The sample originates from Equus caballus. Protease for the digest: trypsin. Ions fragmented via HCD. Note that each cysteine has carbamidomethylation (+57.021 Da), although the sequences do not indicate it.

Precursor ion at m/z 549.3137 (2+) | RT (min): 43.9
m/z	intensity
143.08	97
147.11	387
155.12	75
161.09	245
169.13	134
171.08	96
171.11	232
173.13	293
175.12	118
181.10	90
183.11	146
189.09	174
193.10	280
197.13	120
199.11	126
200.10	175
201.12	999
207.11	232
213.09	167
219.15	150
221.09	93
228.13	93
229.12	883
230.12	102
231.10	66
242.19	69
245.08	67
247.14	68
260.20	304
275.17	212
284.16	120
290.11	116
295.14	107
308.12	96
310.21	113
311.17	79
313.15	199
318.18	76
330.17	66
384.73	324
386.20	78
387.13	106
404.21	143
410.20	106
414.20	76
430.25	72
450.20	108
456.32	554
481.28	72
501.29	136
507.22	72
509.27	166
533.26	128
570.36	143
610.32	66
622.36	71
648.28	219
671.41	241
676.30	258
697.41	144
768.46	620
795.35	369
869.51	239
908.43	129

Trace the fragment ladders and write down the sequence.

The 2+ precursor ion, m/z 549.3137, has neutral mass 1096.613 Da.

The y ions, taken from the C-terminus, build up from water plus a proton (19.018):
y1 147.11: +128.09 = K
y2 260.20: +113.09 = L/I
y4 456.32: +196.12 = a gap that fits P + V (order open)
y5 570.36: +114.04 = N
y6 671.41: +101.05 = T
y7 768.46: +97.05 = P
y8 869.51: +101.05 = T
Going from the last y ion to the whole peptide (MH+): 228.11 = a gap that fits D + L/I, or E + V, or M + P (order open)

Start at 1.007 (a proton) and follow the b series from the N-terminus:
b2 229.12: +228.11 = a gap that fits D + L/I, or E + V, or M + P (order open)
b3 330.17: +101.05 = T

Sequence with mass gaps: <gap 228.11>TPTN<gap 196.12>LK. Mass does not tell L from I, so L stands for either.

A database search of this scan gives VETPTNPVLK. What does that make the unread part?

VE weighs 228.111, for the gap of 228.11.
PV weighs 196.121, for the gap of 196.12.
Calculated mass 1096.613 Da; observed 1096.613 Da.

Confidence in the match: very strong
Ion assignments: y_1 = 147.11, a_2 = 201.12, b_2 = 229.12, y_2-H2O = 242.19, y_2 = 260.20, internal PTN-H2O = 295.14, internal PVL = 310.21, internal NPV = 311.17, internal PTN = 313.15, b_3 = 330.17, y_7++ = 384.73, internal PTNP = 410.20, internal TPTN = 414.20, y_4 = 456.32, internal PTNPV = 509.27, y_5 = 570.36, internal PTNPVL = 622.36, y_6 = 671.41, y_7 = 768.46, y_8 = 869.51